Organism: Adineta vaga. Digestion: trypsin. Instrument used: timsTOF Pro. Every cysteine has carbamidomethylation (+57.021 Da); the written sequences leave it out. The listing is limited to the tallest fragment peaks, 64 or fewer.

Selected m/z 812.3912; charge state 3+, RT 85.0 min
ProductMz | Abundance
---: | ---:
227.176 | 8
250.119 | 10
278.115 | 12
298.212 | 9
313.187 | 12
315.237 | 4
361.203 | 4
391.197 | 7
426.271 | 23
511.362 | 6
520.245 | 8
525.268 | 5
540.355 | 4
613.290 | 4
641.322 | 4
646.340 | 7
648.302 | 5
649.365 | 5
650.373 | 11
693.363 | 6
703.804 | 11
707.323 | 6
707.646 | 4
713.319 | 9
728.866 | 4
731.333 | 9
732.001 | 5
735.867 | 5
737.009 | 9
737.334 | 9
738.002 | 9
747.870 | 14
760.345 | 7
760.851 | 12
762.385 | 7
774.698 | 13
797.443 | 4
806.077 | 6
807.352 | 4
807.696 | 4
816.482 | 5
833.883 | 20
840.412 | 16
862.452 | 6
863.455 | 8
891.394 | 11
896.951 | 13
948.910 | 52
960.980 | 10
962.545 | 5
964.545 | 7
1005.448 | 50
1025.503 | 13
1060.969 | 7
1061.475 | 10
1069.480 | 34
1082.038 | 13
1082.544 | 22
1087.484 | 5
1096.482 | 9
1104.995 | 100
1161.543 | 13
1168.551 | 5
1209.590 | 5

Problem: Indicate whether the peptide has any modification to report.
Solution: No, none to report.

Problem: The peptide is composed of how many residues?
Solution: 19 residues.

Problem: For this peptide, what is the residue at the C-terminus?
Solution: R, arginine.

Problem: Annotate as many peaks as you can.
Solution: 227.18 (b2), 298.21 (b3), 313.19 (int. LAQ), 426.27 (b4), 646.34 (y4), 703.80 (y10²⁺), 713.32 (y16³⁺), 760.35 (y11²⁺), 760.85 (y11²⁺ isotope), 774.70 (y18³⁺), 833.88 (y12²⁺), 891.39 (y13²⁺), 948.91 (y14²⁺), 1005.45 (y15²⁺), 1060.97 (y16-NH3²⁺), 1061.48 (y16-NH3²⁺ isotope), 1069.48 (y16²⁺), 1096.48 (y17-NH3²⁺), 1105.00 (y17²⁺), 1161.54 (y18²⁺)

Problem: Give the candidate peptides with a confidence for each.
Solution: ILAQLDDFINQCWGDREWR
Assignment confidence: 99%